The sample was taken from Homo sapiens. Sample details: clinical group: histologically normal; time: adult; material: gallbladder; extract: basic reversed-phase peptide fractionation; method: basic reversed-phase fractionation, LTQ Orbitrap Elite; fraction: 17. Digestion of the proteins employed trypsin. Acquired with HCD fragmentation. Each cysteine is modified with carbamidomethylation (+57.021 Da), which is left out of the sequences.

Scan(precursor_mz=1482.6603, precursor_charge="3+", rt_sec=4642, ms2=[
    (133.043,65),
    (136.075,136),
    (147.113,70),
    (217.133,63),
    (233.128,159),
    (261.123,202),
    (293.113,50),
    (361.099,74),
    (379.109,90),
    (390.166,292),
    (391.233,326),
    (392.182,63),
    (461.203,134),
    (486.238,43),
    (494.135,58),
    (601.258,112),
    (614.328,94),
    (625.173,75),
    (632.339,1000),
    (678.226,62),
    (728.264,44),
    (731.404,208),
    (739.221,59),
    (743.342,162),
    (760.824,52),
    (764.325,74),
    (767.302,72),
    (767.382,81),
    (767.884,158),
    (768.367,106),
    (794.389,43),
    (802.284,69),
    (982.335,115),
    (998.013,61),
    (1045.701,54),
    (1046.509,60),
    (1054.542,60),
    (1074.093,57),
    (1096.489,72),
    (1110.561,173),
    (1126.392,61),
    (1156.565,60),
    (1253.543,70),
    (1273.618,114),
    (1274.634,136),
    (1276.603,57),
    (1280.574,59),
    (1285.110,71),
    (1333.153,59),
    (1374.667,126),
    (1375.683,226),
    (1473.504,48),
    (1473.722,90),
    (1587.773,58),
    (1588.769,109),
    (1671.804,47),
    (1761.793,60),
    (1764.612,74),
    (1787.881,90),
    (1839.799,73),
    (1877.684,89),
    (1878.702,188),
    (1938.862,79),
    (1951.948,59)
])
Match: MSCMDNKDGSCSVEYIPYEAGTYSLNVTYGGHQVPGSPFK - 0.90
Modifications: only the fixed ones
Elemental formula: C192H285N49O65S4
Calculated mass: 4444.9385 Da
Share of listed intensity explained: 68%
Protein: Filamin-A (FLNA, P21333)
Residues: 1400-1439
Protein's organism: Homo sapiens
Measured neutral mass: 4444.959 Da
Order taken from the database: M1-C3, M4-D5, K7-D8, G9-S10, C11-Y15, P17-Y23, S24-L25, G30-Q33, P35-S37, P38-F39
Fragment matches:
  133.043 imm(C(cam))
  136.075 imm(Y)
  147.113 y1
  233.128 int PY-CO
  261.123 int PY
  293.113 int EY
  361.099 b3-H2O
  379.109 b3
  390.166 int PYE
  391.233 y3
  461.203 int PYEA
  494.135 int SCMD
  614.328 y6-H2O
  625.173 b5
  632.339 y6
  678.226 b12-H2O++
  728.264 b13-NH3++
  731.404 y7
  739.221 b6
  794.389 y15++
  982.335 b8
  1046.509 y20-NH3++
  1110.561 y11
  1126.392 b10
  1273.618 y12
  1276.603 y24-NH3++
  1285.110 y24++
  1333.153 y25-NH3++
  1374.667 y13
  1473.722 y14
  1587.773 y15
  1588.769 y15 M+1
  1764.612 b15
  1787.881 y17
  1877.684 b16
  1878.702 b16 M+1